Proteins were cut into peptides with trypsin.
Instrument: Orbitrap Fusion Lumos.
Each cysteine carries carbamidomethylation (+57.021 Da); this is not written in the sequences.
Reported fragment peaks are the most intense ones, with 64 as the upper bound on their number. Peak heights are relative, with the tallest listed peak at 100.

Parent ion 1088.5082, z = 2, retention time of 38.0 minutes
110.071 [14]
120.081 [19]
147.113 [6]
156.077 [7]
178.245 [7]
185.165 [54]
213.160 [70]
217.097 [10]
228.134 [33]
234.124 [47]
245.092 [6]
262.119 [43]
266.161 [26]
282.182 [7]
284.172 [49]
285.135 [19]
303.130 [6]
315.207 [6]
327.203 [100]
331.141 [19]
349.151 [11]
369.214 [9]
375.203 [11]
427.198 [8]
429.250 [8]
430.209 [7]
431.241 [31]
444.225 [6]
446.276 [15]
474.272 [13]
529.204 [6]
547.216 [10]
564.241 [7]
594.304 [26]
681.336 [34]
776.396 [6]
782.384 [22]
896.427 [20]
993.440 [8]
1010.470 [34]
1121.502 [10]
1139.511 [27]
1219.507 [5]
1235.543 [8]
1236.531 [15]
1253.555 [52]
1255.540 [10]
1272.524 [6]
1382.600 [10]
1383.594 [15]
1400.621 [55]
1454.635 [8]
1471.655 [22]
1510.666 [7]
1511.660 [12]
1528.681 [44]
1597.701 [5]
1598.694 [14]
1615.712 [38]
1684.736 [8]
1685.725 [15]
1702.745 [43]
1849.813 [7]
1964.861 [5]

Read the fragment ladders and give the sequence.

Neutral mass 2175.002 Da (precursor m/z 1088.5082, 2+).

y series (read from the C-terminus; start 19.018, water plus a proton):
y1 147.113: +128.095 = K
y2 284.172: +137.059 = H
y3 431.241: +147.069 = F
y4 594.304: +163.063 = Y
y5 681.336: +87.032 = S
y6 782.384: +101.048 = T
y7 896.427: +114.043 = N
y8 1010.470: +114.043 = N
y9 1139.511: +129.041 = E
y10 1253.555: +114.044 = N
y11 1400.621: +147.066 = F
y12 1471.655: +71.034 = A
y13 1528.681: +57.026 = G
y14 1615.712: +87.031 = S
y15 1702.745: +87.033 = S
y16 1849.813: +147.068 = F
Step from the last y ion to MH+: 326.20 = a gap of unknown composition

b-ion series, N-terminus onward, starting at 1.007 (a proton):
b2 213.160: +212.153 = maybe L/I + V; order not shown
b3 327.203: +114.043 = N
b4 474.272: +147.069 = F
b(n) 776.396: +302.124 = a gap of unknown composition

These steps get as far as <212.153>NFSSGAFNENNTSYFHK, leaving the gaps open.

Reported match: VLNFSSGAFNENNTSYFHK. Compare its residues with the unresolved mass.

The gap of 212.153 is VL, calculated 212.152.
Calculated mass 2175.002 Da; observed 2175.002 Da.

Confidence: secure
Marked peaks:
Imm-H	110.071
Imm-F	120.081
y1	147.113
a2	185.165
b2	213.160
int LN	228.134
int NF-CO	234.124
int NF	262.119
y2-H2O	266.161
y2	284.172
int FH	285.135
int NTS	303.130
b3	327.203
int NFS-H2O	331.141
int NFS	349.151
int LNF	375.203
y3	431.241
a4	446.276
b4	474.272
y4	594.304
y5	681.336
b8	776.396
y6	782.384
y7	896.427
y8-NH3	993.440
y8	1010.470
y9-H2O	1121.502
y9	1139.511
y10-H2O	1235.543
y10-NH3	1236.531
y10	1253.555
y11-NH3	1383.594
y11	1400.621
y12-NH3	1454.635
y12	1471.655
y13-H2O	1510.666
y13-NH3	1511.660
y13	1528.681
y14-H2O	1597.701
y14-NH3	1598.694
y14	1615.712
y15-H2O	1684.736
y15-NH3	1685.725
y15	1702.745
y16	1849.813